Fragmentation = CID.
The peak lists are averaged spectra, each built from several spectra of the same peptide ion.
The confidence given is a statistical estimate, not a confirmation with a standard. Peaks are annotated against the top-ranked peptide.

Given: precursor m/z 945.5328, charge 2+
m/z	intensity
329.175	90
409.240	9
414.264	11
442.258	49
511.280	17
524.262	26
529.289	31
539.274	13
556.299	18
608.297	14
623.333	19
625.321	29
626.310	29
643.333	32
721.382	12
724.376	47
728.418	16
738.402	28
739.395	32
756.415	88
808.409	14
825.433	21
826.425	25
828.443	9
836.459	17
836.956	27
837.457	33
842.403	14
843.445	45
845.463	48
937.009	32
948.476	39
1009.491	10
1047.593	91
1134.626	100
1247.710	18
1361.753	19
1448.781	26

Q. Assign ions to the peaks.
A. 329.175 b3, 409.240 y3, 414.264 a4, 442.258 b4, 511.280 b5-H2O, 524.262 y4, 529.289 b5, 623.333 y5, 625.321 b6-H2O, 626.310 b6-NH3, 643.333 b6, 724.376 y6, 728.418 a7, 738.402 b7-H2O, 739.395 b7-NH3, 756.415 b7, 825.433 b8-H2O, 826.425 b8-NH3, 836.459 y15-H2O²⁺, 836.956 y15-NH3²⁺, 837.457 y7, 843.445 b8, 845.463 y15²⁺, 937.009 precursor-NH3²⁺, 1047.593 y9, 1134.626 y10, 1247.710 y11, 1361.753 y12, 1448.781 y13

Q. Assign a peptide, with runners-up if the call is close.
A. TVQISNLSPLLTVDYVK
Assignment confidence: high
Next best: n/a

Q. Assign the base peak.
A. The peak at m/z 1134.626 is the ion y10, which here means the last 10 residues (SPLLTVDYVK), charge 1+.